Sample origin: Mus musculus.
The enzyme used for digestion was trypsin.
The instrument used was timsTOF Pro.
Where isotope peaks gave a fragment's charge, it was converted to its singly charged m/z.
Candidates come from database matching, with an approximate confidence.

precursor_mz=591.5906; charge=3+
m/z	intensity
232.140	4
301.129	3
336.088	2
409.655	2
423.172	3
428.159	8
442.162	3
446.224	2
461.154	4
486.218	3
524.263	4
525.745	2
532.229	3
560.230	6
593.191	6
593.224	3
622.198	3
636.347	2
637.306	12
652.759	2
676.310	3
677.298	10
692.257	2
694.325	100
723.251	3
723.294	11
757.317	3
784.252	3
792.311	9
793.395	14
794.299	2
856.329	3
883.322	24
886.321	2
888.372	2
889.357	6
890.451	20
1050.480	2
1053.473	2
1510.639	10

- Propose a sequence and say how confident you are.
  YVC(+57.02)HYC(+57.02)PVGNYQGR (secure, 99%)

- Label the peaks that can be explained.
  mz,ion
232.140,y(2)
637.306,y(5)
694.325,y(6)
793.395,y(7)
890.451,y(8)
1050.480,y(9)
525.745,y(9)^2+
1510.639,y(12)
423.172,b(3)
560.230,b(4)
723.294,b(5)
883.322,b(6)
442.162,b(6)^2+
677.298,y(6)-NH3
301.129,HY internal

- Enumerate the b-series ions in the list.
  b3, b4, b5 and b6.

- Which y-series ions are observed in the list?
  y2, y5, y6, y7, y8, y9 and y12.

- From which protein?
  Cysteine-rich secretory protein 1 (Crisp1, Q03401), residues 166 to 179.